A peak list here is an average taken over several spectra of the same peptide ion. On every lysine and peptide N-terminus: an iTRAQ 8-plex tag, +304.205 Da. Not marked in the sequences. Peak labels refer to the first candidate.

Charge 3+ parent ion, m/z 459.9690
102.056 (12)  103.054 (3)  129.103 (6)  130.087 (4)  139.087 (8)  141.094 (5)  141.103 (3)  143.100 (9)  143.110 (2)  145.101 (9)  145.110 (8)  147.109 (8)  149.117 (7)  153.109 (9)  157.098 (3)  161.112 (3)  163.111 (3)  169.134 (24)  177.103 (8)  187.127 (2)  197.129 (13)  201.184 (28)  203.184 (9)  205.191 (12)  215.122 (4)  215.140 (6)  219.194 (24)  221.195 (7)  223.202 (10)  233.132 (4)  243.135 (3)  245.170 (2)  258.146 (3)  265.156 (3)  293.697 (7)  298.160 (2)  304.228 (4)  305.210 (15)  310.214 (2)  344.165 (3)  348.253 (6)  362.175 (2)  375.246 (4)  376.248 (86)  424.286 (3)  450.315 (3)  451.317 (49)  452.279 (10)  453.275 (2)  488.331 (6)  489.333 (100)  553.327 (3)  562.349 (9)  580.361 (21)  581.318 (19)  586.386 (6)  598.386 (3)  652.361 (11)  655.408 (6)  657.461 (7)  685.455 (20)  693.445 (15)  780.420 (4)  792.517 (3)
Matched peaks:
- y1 +K, 451.317
- y2 +E, 580.361
- y3 +L, 693.445
- y4 +V, 792.517
- b1 +A, 376.248
- b2 +L, 489.333
- b3 +P, 586.386
- b4 +V, 685.455
- y2-H2O, 562.349
- a1, 348.253
- a4, 657.461
- int PV-CO, 169.134
- int PV, 197.129
- int LE-CO, 215.140
- int LE, 243.135
- int LPV, 310.214
- imm E, 102.056
- tag ion, 305.210
Possible sequences:
- ALPVLEK, probability 99%
Modifications: only the fixed ones; Formula: C50[13C]14H112N14[15N]2O16; Theoretical neutral mass: 1376.8853 Da; Intensity explained: 57%; Protein: Catalase-peroxidase (katG, P13029); Protein positions: 509-515; Order not shown by the fragments: none

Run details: Source species: Escherichia coli. Precursor fragmentation: HCD.